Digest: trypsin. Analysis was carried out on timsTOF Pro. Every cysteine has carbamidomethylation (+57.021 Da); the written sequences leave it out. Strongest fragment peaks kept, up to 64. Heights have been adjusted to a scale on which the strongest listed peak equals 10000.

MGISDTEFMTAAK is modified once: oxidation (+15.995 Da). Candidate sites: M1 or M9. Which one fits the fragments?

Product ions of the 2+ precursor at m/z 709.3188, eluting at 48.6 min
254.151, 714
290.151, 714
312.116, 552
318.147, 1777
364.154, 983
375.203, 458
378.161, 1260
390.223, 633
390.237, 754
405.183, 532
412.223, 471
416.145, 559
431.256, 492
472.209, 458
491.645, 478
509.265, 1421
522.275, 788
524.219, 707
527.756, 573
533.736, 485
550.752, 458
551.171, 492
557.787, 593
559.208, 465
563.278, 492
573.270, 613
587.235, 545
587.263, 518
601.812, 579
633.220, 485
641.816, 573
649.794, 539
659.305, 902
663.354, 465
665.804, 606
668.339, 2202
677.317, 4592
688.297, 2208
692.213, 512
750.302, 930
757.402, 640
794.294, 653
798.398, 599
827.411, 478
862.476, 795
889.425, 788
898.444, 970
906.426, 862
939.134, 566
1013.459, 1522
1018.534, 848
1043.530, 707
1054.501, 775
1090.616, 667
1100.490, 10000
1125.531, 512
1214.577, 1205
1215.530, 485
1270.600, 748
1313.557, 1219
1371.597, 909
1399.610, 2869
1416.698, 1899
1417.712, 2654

The site is M1: M(+15.99)GISDTEFMTAAK. Modification at M1 explains b_3 at 318.147, y_6 at 668.339 and y_10 at 1100.490; modification at M9 does not.

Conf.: 99%
Annotated peaks:
390.237 y_4
668.339 y_6
898.444 y_8
1013.459 y_9
1100.490 y_10
550.752 y_10^2
1270.600 y_12
318.147 b_3
405.183 b_4
750.302 b_7
254.151 b_3-64
290.151 a_3